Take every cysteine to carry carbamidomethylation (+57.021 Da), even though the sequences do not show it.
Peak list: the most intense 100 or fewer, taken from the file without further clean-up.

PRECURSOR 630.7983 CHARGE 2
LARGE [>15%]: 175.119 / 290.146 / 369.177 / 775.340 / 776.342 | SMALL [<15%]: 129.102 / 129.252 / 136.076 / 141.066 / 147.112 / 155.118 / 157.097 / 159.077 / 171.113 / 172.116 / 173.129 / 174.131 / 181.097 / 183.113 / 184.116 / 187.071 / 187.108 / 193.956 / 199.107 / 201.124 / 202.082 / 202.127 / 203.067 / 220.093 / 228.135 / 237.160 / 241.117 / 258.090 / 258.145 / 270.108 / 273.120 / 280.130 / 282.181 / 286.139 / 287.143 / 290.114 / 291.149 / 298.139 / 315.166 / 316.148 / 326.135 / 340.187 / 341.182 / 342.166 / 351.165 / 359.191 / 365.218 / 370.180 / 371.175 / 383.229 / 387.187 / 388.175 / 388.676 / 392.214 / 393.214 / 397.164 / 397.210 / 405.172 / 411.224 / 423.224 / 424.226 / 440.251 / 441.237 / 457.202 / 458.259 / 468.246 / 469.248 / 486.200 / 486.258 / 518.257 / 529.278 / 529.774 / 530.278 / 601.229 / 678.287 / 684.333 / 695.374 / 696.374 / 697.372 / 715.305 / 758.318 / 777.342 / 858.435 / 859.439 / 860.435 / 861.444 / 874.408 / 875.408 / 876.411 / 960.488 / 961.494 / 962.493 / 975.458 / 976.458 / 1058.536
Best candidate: ADVTVPCIDDR
Confidence: secure
Elemental formula: C51H85N15O20S
Monoisotopic mass: 1259.5816 Da
Intensity explained: 79%
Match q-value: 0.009
Cleavage: one end was not made by the enzyme
Fragment ions: 775.340 y6 | 369.177 b4-H2O | 776.342 y6 M+1 | 290.146 y2 | 175.119 y1 | 387.187 b4 | 183.113 internal VT-H2O | 286.139 b3 | 975.458 y8 | 173.129 internal VT-CO | 201.124 internal VT | 468.246 b5-H2O | 298.139 internal DVT-H2O | 388.175 y6++ | 874.408 y7 | 187.071 b2 | 370.180 b4-H2O M+1 | 777.342 y6 M+2 | 976.458 y8 M+1 | 258.090 internal PC | 875.408 y7 M+1 | 316.148 internal DVT | 258.145 a3 | 486.258 b5 | 159.077 a2 | 758.318 y6-NH3 | 388.676 y6++ M+1 | 678.287 y5 | 458.259 a5 | 405.172 y3 | 371.175 internal PCI | 486.200 internal PCID | 518.257 y4 | 202.127 internal VT M+1 | 287.143 b3 M+1 | 359.191 a4 | 291.149 y2 M+1 | 601.229 internal PCIDD | 184.116 internal VT-H2O M+1 | 174.131 internal VT-CO M+1 | 273.120 y2-NH3 | 469.248 b5-H2O M+1 | 876.411 y7 M+2

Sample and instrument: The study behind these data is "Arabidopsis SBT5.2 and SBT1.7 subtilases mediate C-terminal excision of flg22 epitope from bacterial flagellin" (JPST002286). Sample conditions: organism: Arabidopsis thaliana; strain: Columbia; material: native 2D gel piece of submerged culture medium; genotype: wild type; medium: B5 liquid medium with 1% sucrose; extract: in-gel Lys-C/trypsin digest. The protease here was trypsin. Acquisition: HCD on Q Exactive.